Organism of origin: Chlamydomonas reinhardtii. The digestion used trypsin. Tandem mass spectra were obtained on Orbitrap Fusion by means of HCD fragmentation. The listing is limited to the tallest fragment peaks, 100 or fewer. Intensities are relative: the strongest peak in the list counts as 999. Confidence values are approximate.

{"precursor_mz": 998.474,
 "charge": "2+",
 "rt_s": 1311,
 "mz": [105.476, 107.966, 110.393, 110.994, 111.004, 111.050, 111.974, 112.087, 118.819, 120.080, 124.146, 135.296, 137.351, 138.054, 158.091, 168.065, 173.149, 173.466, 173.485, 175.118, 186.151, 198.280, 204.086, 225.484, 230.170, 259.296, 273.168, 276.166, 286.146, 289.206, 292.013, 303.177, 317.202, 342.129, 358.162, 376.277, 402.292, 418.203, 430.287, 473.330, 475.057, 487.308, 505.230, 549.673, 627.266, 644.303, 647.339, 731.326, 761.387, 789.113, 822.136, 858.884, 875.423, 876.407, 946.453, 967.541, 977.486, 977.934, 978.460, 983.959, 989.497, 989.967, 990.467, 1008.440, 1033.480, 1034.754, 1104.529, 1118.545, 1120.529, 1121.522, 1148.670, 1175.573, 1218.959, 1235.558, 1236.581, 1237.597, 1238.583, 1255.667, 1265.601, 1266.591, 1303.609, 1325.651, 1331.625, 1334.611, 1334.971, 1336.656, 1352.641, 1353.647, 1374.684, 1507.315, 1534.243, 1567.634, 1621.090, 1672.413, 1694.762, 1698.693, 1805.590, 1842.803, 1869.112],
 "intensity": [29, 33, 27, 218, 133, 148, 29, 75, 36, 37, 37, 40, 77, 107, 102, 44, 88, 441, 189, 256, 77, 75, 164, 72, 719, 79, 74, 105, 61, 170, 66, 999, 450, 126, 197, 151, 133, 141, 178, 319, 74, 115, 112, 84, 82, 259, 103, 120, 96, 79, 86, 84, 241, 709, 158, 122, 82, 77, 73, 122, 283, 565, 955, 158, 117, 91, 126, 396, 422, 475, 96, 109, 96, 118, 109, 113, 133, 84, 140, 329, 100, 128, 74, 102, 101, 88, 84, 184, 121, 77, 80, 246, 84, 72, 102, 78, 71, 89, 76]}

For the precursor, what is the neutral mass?
M = (m/z − 1.00728) × 2 = 1994.933 Da.

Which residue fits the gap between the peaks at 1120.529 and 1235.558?
gap=115.029; residue=aspartate (D); residue mass=115.027

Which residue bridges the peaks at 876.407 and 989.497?
The two peaks differ by 113.090; this matches leucine or isoleucine (L/I), residue mass 113.084.

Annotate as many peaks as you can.
303.177 = y3, 990.467 = p-17(2+) 13C, 230.170 = whole tag, 876.407 = b6, 989.967 = p-17(2+), 1121.522 = y10 13C, 317.202 = b1, 1120.529 = y10, 1118.545 = b8, 989.497 = b7, 644.303 = y6, 175.118 = y1, 358.162 = int(DIE), 430.287 = b2, 289.206 = a1, 418.203 = y4, 1265.601 = b9, 402.292 = a2, 342.129 = int(PED), 731.326 = y7, 1235.558 = y11, 487.308 = b3, 505.230 = int(DIEF), 647.339 = b4, 158.091 = y1-17, 1334.611 = b10-18, 761.387 = b5, 1352.641 = b10, 627.266 = y6-17, 112.087 = imm. R-17, 286.146 = y3-17, 120.080 = imm. F

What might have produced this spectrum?
(+229.16)-SLGC(+57.02)NDIEFSPEDAGR 90%

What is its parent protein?
2-isopropylmalate synthase (CHLRE_06g258733v5, A0A2K3DMI3), residues 77 to 92.